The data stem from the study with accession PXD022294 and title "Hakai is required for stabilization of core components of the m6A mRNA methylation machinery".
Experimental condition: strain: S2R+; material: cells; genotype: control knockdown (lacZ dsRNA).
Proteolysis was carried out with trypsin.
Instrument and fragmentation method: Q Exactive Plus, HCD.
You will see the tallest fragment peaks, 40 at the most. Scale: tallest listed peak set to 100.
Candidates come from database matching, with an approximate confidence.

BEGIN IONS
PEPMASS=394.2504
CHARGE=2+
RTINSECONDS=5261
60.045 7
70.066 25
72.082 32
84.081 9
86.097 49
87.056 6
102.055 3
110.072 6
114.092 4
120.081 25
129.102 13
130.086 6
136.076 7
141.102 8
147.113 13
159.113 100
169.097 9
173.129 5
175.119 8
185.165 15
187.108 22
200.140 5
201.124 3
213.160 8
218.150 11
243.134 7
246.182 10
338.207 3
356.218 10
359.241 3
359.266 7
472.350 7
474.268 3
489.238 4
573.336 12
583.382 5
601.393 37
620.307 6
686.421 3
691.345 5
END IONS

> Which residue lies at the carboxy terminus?
Lysine (K)

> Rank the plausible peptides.
1. SVEILVK	confident, 99%

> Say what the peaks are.
159.113 a2, 86.097 imm(L/I), 601.393 y5, 72.082 imm(V), 187.108 b2, 185.165 int(LV-CO), 129.102 y1-H2O, 147.113 y1, 246.182 y2, 356.218 int(EIL), 84.081 imm(K-NH3), 169.097 b2-H2O, 213.160 int(LV), 60.045 a1, 472.350 y4, 243.134 int(EI), 359.266 y3, 130.086 y1-NH3, 583.382 y5-H2O, 338.207 int(EIL-H2O), 102.055 imm(E)

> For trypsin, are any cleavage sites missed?
None.

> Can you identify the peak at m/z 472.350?
m/z 472.350 corresponds to y4, i.e. the last 4 residues (ILVK), charge 1+.

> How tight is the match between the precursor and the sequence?
Taking 394.2498 as the calculated m/z, the error equals +1.4 ppm.

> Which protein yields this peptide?
Muscle-specific protein 300 kDa, isoform G (Msp300, M9MRJ4), residues 9031 to 9037.